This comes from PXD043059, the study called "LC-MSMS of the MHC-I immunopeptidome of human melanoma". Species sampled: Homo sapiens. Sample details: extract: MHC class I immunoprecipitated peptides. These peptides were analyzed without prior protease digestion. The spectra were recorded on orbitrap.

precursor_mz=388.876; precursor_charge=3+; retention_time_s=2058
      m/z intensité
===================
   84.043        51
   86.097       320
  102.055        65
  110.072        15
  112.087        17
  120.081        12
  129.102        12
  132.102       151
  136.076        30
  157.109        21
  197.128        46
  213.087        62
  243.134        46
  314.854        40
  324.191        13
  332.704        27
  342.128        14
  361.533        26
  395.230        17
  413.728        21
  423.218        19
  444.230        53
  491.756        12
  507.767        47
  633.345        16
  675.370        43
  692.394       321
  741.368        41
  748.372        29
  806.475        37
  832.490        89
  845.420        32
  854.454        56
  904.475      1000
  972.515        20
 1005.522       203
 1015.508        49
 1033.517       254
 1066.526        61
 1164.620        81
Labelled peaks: b8 at 904.475 | b6 at 692.394 | Imm-L/I at 86.097 | b9 at 1033.517 | a9 at 1005.522 | y1 at 132.102 | precursor at 1164.620 | Imm-E at 102.055 | PD internal at 213.087 | b8-17^2 at 444.230 | b9-18 at 1015.508 | y2-18 at 243.134 | b6-17 at 675.370 | b7^2 at 395.230 | Imm-R-17 at 112.087 | PRPANP internal at 633.345 | PDE internal at 342.128
Top hit: RPRPANPDEI
ID confidence: 0.90
Modifications: none
Formula: C49H81N17O16
Explained intensity: 78%
Taxon: Homo sapiens
Observed mass: 1163.606 Da
Residues the ladder does not order: R1-N6